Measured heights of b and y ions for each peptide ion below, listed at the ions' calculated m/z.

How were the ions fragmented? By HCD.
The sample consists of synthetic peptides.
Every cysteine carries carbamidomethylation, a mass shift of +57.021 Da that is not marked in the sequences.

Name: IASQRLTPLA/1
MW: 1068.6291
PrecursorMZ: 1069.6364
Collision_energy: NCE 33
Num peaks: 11
185.128 17 b2
300.192 39 y3
400.219 14 b4
401.239 24 y4
556.320 100 b5
669.404 29 b6
670.425 10 y6
770.452 42 b7
798.483 11 y7
885.515 10 y8
980.589 27 b9

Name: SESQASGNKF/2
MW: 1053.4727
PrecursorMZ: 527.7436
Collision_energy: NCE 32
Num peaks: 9
166.086 24 y1
217.082 100 b2
294.181 21 y2
304.114 12 b3
465.246 14 y4
552.278 47 y5
623.315 87 y6
751.373 11 y7
838.405 88 y8

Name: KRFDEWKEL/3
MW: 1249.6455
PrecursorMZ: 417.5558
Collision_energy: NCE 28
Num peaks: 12
132.102 100 y1
274.153 23 b4++
389.239 60 y3
431.714 13 b6++
495.761 37 b7++
547.299 28 b4
560.283 47 b8++
561.783 42 y8++
575.319 42 y4
676.341 30 b5
704.361 27 y5
862.421 48 b6

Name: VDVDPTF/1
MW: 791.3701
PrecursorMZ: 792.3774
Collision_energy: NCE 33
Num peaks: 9
166.086 3 y1
215.103 35 b2
267.134 34 y2
314.171 7 b3
364.187 100 y3
429.198 16 b4
479.214 12 y4
526.251 2 b5
627.298 6 b6

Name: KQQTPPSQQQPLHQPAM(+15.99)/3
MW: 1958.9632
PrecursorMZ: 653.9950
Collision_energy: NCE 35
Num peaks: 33
166.053 100 y1
237.090 29 y2
243.637 1 b4++
257.161 12 b2
292.164 11 b5++
334.143 79 y3
340.690 7 b6++
384.206 6 b7++
385.219 17 b3
405.202 20 y7++
462.202 20 y4
486.267 94 b4
512.265 14 b9++
576.294 8 b10++
583.320 20 b5
597.290 2 y10++
599.261 24 y5
680.373 3 b6
681.362 1 b12++
689.333 2 y12++
712.345 6 y6
737.859 10 y13++
749.892 10 b13++
767.405 22 b7
809.397 94 y7
813.921 12 b14++
895.463 29 b8
897.966 6 b16++
937.456 5 y8
1023.522 13 b9
1065.515 3 y9
1151.580 6 b10
1361.717 2 b12

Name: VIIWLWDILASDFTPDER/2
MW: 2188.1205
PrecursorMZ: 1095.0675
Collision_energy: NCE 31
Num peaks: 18
175.119 55 y1
213.160 79 b2
304.162 100 y2
326.244 74 b3
512.323 79 b4
516.241 79 y4
617.289 17 y5
625.407 36 b5
764.357 41 y6
811.487 14 b6
879.384 14 y7
926.513 16 b7
966.416 62 y8
1037.453 79 y9
1150.537 74 y10
1263.622 34 y11
1378.649 34 y12
1564.728 29 y13

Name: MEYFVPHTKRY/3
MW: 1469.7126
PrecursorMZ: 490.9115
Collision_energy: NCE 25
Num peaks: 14
182.081 7 y1
261.090 28 b2
352.696 3 y5++
401.222 36 y6++
424.154 3 b3
450.756 12 y7++
466.277 1 y3
524.290 20 y8++
567.325 5 y4
605.822 100 y9++
670.343 55 y10++
704.384 2 y5
801.437 35 y6
900.505 3 y7

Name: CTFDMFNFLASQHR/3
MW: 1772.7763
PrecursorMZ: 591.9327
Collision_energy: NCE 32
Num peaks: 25
175.119 12 y1
262.086 13 b2
264.138 1 y4++
299.656 5 y5++
312.178 9 y2
356.198 4 y6++
429.733 4 y7++
440.236 7 y3
486.754 4 y8++
524.181 12 b4
527.268 41 y4
560.288 7 y9++
598.306 100 y5
625.809 6 y10++
655.221 12 b5
683.322 5 y11++
711.390 52 y6
756.856 7 y12++
802.290 8 b6
858.458 23 y7
916.333 8 b7
972.501 16 y8
1063.401 5 b8
1119.569 6 y9
1250.610 1 y10